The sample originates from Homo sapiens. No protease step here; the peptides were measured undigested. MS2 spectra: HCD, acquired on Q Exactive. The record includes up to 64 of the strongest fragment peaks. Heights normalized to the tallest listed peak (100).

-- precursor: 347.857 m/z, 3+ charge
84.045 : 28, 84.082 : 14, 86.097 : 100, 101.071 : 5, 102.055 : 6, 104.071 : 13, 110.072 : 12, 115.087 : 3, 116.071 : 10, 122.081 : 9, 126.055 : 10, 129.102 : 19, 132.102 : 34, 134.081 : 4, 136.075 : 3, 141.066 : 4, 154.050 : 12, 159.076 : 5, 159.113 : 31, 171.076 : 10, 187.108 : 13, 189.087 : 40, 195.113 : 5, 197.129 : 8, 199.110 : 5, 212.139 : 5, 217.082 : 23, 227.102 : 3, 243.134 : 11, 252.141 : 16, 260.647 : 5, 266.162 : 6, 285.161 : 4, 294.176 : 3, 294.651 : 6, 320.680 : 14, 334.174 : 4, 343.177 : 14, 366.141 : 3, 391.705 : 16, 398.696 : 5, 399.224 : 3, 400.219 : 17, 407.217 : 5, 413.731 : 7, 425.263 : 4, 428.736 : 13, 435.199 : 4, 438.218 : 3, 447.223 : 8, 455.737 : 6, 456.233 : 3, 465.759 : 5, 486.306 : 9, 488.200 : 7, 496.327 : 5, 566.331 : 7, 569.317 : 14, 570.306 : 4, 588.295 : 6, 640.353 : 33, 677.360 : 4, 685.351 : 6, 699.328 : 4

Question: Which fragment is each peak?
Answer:
m/z 132.102: y1 +L
m/z 217.082: b2 +SE
m/z 588.295: b5 +KKD
m/z 294.651: b5 2+
m/z 685.351: b6 +P
m/z 343.177: b6 2+
m/z 391.705: b7 2+ +P
m/z 455.737: b8 2+ +Q
m/z 243.134: y2-NH3
m/z 334.174: b6-H2O 2+
m/z 447.223: b8-NH3 2+
m/z 189.087: a2
m/z 84.045: Imm-E-H2O
m/z 84.082: Imm-K-NH3
m/z 86.097: Imm-L/I
m/z 101.071: Imm-Q
m/z 102.055: Imm-E

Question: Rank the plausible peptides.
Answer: SEKKDPPQL (95%)

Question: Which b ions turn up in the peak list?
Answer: b2, b5, b6, b7 and b8.

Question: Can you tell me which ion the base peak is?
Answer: The ion Imm-L/I gives the peak at m/z 86.097; it corresponds to the immonium ion of leucine or isoleucine.